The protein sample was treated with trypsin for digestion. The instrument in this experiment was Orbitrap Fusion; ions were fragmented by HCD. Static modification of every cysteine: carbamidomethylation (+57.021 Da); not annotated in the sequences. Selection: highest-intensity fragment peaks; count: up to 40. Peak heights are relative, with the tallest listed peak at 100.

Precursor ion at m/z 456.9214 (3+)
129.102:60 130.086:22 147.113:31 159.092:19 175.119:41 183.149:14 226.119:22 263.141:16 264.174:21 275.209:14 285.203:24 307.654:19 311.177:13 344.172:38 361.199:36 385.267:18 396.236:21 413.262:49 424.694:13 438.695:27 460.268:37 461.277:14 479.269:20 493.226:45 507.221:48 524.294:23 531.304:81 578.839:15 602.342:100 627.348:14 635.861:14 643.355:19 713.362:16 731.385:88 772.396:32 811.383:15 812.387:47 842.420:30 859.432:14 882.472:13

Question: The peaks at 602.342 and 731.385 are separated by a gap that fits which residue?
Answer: The residue matching the gap of 129.043 is glutamate (E), residue mass 129.043.

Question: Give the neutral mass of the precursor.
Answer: The expression (m/z − 1.00728) × 3 evaluates to 1367.742 Da.

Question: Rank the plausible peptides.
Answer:
1. RKQPQEAAVWR: 99%

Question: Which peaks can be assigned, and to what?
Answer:
602.342	y5
731.385	y6
531.304	y4
413.262	b3
175.119	y1
344.172	y2-NH3
460.268	y3
361.199	y2
842.420	y7-NH3
285.203	b2
226.119	int(QP)
396.236	b3-NH3
159.092	imm W
385.267	a3
311.177	b5-NH3²⁺

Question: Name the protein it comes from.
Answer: Prenylcysteine oxidase 1-like (PCYOX1L, Q8NBM8), residues 385 to 395.

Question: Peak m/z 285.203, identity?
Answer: Ion b2 is the peak at m/z 285.203: the first 2 residues (RK), charge 1+.